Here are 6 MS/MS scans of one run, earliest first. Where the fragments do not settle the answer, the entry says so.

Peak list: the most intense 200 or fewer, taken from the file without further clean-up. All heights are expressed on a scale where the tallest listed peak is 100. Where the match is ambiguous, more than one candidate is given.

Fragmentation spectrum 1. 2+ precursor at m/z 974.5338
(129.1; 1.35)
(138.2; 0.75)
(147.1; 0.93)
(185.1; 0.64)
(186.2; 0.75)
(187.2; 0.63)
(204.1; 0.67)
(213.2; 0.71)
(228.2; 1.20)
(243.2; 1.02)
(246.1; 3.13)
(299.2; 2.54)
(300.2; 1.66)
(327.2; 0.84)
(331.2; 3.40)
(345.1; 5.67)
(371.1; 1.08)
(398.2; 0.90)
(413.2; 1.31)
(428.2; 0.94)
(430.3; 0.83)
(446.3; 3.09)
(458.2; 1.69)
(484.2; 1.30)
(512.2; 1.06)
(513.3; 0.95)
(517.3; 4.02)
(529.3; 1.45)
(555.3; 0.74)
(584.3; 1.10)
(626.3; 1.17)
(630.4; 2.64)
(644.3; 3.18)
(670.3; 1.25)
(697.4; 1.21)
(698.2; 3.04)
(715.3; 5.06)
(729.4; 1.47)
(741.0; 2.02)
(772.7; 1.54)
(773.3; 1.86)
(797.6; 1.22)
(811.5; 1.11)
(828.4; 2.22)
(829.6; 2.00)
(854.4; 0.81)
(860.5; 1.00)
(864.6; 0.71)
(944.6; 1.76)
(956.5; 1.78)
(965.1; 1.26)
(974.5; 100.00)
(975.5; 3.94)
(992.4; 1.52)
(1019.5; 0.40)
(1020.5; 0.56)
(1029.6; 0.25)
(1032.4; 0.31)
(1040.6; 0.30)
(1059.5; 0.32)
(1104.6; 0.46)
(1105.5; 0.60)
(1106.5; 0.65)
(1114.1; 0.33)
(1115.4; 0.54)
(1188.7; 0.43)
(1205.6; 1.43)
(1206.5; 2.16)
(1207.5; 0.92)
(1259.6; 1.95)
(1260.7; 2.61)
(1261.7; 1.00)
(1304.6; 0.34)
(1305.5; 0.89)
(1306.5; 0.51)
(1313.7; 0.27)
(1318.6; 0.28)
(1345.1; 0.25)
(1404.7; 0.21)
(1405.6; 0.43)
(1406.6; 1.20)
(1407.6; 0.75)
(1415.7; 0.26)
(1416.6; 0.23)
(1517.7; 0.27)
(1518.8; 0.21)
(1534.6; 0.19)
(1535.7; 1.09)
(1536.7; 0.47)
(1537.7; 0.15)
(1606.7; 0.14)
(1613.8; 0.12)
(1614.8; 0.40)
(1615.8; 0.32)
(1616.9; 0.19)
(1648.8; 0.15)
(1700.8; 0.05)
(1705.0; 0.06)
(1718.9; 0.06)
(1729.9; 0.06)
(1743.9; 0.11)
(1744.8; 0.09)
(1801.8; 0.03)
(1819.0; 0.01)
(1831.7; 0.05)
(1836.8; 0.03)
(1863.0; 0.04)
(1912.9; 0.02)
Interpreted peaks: 147.1 [y1], 811.5 [y7], 1304.6 [y12], 1405.6 [y13], 1648.8 [y15], 644.3 [b6], 1040.6 [b10], 1801.8 [b17], 129.1 [y1-H2O], 243.2 [y2-NH3], 1019.5 [y9-NH3], 1743.9 [y16-H2O], 398.2 [b4-NH3], 626.3 [b6-H2O], 1744.8 [y16-H2O isotope]
Match: VSIN(deam)QTPGNKPVFGFTIK, long shot, 30% or VSINQ(deam)TPGNKPVFGFTIK, long shot, 10%

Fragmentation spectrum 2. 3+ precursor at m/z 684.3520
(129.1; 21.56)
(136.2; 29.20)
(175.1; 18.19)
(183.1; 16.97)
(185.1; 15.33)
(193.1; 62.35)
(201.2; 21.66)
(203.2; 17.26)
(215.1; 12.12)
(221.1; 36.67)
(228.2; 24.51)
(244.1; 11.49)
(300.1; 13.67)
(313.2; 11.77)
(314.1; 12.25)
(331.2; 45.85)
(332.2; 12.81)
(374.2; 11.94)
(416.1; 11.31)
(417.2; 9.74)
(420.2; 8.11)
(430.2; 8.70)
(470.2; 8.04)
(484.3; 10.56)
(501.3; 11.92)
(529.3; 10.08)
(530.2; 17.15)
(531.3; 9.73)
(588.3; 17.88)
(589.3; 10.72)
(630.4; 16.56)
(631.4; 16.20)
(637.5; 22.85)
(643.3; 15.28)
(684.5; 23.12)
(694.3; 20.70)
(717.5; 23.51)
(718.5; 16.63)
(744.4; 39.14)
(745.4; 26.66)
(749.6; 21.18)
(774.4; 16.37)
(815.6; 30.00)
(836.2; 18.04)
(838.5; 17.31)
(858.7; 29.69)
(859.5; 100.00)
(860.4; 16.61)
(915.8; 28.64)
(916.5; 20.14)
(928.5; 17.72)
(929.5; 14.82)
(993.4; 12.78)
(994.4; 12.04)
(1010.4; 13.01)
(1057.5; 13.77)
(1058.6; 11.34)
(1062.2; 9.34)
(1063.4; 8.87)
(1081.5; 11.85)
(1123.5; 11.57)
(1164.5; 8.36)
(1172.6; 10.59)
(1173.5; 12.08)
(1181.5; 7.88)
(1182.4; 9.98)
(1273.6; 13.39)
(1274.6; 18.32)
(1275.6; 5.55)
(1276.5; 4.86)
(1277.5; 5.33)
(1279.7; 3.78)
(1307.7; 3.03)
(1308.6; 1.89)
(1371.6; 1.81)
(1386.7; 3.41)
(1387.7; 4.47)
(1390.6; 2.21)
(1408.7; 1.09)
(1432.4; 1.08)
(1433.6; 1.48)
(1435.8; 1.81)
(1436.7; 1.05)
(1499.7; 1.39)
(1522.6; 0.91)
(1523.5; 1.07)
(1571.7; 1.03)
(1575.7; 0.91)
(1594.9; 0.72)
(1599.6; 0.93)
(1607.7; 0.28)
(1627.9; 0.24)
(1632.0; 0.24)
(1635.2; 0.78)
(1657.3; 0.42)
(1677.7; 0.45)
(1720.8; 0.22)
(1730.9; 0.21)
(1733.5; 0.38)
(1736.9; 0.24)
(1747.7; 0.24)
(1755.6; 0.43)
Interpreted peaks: 374.2 [y3], 588.3 [y5], 744.4 [y7], 928.5 [y9], 1057.5 [y10], 529.3 [y10(2+)], 1172.6 [y11], 1273.6 [y12], 637.5 [y12(2+)], 1386.7 [y13], 694.3 [y13(2+)], 815.6 [y15(2+)], 858.7 [y16(2+)], 915.8 [y17(2+)], 221.1 [b2], 993.4 [b9], 129.1 [y1-H2O], 203.2 [b2-H2O], 193.1 [a2], 136.2 [Imm-Y], 1058.6 [y10 isotope]
Match: GYISDQLTDEAIGVVDRAK as its M+1 isotope, toss-up, 45% or GYISDQ(deam)LTDEAIGVVDRAK, long shot, 30%

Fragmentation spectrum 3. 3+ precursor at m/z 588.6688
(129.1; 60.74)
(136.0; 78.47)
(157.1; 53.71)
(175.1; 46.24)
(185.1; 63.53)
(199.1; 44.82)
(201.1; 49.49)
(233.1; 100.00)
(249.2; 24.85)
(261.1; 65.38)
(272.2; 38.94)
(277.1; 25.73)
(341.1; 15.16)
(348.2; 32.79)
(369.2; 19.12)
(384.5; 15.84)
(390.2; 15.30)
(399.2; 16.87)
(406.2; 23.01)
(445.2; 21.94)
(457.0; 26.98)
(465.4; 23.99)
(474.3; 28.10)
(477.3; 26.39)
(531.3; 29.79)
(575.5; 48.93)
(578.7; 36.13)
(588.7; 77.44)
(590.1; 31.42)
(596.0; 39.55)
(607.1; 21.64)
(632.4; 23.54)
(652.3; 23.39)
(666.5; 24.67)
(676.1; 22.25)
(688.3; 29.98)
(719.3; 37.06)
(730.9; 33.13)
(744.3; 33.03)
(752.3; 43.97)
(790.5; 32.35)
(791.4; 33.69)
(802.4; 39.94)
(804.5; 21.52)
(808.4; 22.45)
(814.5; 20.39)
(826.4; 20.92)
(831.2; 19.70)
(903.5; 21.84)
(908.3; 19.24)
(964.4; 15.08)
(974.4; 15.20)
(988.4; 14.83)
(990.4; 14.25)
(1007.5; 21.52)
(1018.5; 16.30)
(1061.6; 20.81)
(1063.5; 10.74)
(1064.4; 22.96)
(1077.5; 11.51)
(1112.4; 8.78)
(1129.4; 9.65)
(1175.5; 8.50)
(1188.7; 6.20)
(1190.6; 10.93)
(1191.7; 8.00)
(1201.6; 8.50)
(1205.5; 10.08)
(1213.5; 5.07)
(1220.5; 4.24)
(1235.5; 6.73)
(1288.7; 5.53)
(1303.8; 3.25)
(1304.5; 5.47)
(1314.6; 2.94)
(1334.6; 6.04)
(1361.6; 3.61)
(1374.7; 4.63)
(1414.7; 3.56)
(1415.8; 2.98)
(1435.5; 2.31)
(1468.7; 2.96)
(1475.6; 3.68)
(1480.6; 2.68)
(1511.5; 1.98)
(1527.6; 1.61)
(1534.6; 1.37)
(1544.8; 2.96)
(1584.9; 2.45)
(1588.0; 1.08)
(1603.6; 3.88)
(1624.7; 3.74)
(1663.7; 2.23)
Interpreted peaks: none
Match: no peptide assigned

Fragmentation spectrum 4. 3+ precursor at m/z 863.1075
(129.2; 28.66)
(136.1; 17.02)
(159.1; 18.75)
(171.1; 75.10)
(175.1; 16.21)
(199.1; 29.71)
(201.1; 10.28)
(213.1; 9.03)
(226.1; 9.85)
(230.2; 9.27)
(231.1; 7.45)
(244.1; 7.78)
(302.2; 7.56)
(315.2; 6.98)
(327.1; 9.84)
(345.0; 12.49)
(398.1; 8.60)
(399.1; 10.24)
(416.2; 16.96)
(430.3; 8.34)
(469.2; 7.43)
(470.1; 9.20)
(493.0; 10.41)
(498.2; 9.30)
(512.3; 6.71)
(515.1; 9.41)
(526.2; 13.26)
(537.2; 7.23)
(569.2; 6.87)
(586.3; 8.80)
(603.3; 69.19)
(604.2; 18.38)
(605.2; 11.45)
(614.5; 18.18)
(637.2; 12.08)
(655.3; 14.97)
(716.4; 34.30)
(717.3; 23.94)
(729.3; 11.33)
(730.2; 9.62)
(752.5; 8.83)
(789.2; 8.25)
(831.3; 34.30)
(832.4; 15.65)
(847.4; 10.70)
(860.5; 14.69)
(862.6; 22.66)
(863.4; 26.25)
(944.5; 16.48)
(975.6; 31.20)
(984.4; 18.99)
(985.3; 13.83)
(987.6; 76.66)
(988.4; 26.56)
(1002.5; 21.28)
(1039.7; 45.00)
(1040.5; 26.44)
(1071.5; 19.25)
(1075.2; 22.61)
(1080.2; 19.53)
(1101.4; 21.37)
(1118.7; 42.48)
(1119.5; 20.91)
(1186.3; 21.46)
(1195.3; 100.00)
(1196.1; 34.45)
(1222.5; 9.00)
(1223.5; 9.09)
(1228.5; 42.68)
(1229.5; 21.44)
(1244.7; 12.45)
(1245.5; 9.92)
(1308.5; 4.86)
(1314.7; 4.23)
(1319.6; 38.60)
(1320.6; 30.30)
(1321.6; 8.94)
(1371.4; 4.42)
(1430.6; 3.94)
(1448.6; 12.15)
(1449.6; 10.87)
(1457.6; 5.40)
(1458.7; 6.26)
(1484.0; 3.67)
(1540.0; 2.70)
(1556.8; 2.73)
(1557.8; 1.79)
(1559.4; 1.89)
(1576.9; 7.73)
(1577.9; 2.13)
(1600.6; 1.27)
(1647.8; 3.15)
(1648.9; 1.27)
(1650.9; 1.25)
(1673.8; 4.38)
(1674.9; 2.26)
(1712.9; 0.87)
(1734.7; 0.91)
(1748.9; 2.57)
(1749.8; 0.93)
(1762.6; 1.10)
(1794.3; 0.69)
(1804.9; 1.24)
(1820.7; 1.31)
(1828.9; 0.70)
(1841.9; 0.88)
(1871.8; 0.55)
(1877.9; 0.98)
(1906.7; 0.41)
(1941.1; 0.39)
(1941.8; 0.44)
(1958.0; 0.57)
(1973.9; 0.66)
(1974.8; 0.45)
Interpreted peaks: 175.1 [y1], 603.3 [y5], 302.2 [y5(2+)], 716.4 [y6], 831.3 [y7], 416.2 [y7(2+)], 944.5 [y8], 1222.5 [y10], 1319.6 [y11], 1448.6 [y12], 1576.9 [y13], 789.2 [y13(2+)], 1647.8 [y14], 1748.9 [y15], 1973.9 [y17], 987.6 [y17(2+)], 1080.2 [y19(2+)], 1195.3 [y21(2+)], 1244.7 [y22(2+)], 199.1 [b2], 1871.8 [b17], 1186.3 [y21-H2O(2+)], 171.1 [a2], 526.2 [b5-NH3 or y13(3+)], 984.4 [b18-NH3(2+) or b18-H2O(2+)], 1071.5 [y19-NH3(2+) or y19-H2O(2+)], 136.1 [Imm-Y], 604.2 [y5 isotope], 832.4 [y7 isotope], 1320.6 [y11 isotope], 1449.6 [y12 isotope], 1577.9 [y13 isotope], 1648.9 [y14 isotope], 1749.8 [y15 isotope], 1974.8 [y17 isotope]
Match: VVN(deam)DNAPQTAKEPDYLDIPAFLR, likely, 75% or VVNDN(deam)APQTAKEPDYLDIPAFLR, long shot, 20%

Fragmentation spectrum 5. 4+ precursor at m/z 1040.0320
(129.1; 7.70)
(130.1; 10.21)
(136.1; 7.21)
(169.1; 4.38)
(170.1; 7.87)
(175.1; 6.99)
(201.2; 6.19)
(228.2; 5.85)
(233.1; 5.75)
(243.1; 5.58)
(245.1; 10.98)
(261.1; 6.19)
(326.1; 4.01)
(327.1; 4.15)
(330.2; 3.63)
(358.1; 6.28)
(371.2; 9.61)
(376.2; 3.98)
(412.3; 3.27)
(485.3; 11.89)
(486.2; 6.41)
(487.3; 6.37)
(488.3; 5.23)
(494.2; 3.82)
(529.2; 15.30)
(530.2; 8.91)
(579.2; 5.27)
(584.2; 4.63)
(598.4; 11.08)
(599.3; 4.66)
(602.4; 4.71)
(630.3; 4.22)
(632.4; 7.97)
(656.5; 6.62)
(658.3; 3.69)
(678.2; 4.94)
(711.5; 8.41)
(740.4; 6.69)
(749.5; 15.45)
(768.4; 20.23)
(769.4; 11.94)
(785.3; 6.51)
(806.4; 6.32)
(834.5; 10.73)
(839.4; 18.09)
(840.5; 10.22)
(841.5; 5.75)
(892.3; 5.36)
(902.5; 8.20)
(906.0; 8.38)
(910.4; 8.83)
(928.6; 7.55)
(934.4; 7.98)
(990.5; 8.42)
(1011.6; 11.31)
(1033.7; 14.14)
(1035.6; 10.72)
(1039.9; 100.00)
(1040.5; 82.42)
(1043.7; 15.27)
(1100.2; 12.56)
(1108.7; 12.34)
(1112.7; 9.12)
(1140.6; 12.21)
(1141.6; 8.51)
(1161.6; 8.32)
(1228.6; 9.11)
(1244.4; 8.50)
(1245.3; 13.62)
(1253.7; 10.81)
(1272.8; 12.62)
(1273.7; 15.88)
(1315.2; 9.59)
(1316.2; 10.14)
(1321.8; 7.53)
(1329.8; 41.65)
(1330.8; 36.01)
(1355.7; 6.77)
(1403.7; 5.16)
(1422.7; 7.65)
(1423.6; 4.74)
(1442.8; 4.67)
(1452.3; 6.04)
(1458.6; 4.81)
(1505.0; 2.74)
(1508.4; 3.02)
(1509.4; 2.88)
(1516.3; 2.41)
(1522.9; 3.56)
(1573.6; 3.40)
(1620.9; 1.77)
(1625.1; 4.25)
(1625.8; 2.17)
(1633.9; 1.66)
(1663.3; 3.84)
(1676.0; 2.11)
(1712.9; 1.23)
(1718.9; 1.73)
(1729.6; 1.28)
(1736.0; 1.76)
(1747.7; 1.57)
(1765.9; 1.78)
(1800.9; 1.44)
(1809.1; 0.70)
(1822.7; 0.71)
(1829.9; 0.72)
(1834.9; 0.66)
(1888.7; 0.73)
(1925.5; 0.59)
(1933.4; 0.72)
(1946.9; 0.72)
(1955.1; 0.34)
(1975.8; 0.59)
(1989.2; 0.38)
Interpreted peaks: 175.1 [y1], 371.2 [y3], 485.3 [y4], 243.1 [y4(2+)], 598.4 [y5], 711.5 [y6], 768.4 [y7], 839.4 [y8], 910.4 [y9], 1011.6 [y10], 1140.6 [y11], 1253.7 [y12], 749.5 [y14(2+)], 834.5 [y16(2+)], 1035.6 [y20(2+)], 201.2 [b2], 1422.7 [b12], 906.0 [b15(2+)], 1043.7 [b17(2+)], 1272.8 [b22(2+)], 1329.8 [b23(2+)], 1508.4 [b26(2+)], 1765.9 [y17-NH3], 1442.8 [b25-H2O(2+)], 1228.6 [y23-NH3(2+) or y23-H2O(2+)], 136.1 [Imm-Y], 599.3 [y5 isotope], 769.4 [y7 isotope], 840.5 [y8 isotope], 1141.6 [y11 isotope]
Match: SLADIQQRYPHLPYQFQASEN(deam)GLPM(ox)IETAAGLLNPVR as its M+2 isotope, very likely, 90%
Calculated monoisotopic mass: 4154.0895 Da; Matched intensity: 33%

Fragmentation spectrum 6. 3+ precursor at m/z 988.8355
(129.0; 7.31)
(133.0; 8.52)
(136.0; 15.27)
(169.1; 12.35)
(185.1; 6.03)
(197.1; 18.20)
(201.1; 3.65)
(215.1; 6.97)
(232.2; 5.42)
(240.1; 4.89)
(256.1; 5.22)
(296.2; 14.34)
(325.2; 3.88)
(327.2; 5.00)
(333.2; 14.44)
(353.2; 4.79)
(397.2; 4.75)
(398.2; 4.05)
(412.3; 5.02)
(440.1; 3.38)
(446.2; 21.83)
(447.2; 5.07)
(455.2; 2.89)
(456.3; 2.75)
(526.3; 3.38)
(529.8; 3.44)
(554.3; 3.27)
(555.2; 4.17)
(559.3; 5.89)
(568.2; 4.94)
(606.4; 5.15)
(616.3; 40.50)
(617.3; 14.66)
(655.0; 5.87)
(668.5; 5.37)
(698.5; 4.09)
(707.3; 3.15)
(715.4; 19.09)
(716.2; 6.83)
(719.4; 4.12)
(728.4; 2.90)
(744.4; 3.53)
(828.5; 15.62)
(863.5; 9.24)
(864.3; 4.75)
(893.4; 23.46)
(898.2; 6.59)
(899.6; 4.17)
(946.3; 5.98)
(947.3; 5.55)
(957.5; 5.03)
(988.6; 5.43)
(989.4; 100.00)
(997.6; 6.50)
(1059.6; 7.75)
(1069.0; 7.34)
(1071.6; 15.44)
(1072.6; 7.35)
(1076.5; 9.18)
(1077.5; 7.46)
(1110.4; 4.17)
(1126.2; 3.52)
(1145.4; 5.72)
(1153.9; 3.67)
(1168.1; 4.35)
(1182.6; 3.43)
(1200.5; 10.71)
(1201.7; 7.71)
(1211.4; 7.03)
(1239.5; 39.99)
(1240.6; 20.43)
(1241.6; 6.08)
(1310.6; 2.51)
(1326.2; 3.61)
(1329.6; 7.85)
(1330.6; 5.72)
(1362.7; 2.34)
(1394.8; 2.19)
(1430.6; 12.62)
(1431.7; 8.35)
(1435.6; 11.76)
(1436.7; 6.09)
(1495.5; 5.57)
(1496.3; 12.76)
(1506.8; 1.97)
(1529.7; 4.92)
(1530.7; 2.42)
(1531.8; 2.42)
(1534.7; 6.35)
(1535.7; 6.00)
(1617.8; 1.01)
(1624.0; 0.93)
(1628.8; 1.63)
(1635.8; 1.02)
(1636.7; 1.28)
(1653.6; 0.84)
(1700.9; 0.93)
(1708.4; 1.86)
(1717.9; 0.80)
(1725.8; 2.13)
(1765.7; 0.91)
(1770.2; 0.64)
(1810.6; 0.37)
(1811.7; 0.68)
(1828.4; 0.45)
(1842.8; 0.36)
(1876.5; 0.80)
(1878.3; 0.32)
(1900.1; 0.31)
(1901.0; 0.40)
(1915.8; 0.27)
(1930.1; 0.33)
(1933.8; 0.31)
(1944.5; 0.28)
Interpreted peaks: 232.2 [y2], 333.2 [y3], 446.2 [y4], 559.3 [y5], 616.3 [y6], 715.4 [y7], 828.5 [y8], 957.5 [y9], 1071.6 [y10], 1200.5 [y11], 1329.6 [y12], 1430.6 [y13], 1529.7 [y14], 1628.8 [y15], 1725.8 [y16], 863.5 [y16(2+)], 744.4 [b6], 1076.5 [b10], 1239.5 [b11], 1435.6 [b13], 1534.7 [b14], 1635.8 [b15], 1069.0 [b19(2+)], 1182.6 [y11-H2O], 455.2 [b4-H2O], 1617.8 [b15-H2O], 136.0 [Imm-Y], 447.2 [y4 isotope], 617.3 [y6 isotope], 716.2 [y7 isotope], 1072.6 [y10 isotope], 1077.5 [b10 isotope], 1201.7 [y11 isotope], 1240.6 [b11 isotope], 1330.6 [y12 isotope], 1431.7 [y13 isotope], 1436.7 [b13 isotope], 1530.7 [y14 isotope], 1535.7 [b14 isotope], 1636.7 [b15 isotope]
Match: ELTERN(deam)GFAGYPVVTEENELVGIITGR, very likely, 85%
Calculated monoisotopic mass: 2963.4876 Da; Matched intensity: 48%

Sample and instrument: Digested with trypsin. Acquisition details: instrument Orbitrap Fusion, fragmentation HCD. Low-resolution MS/MS; allow 0.5 m/z on fragment masses.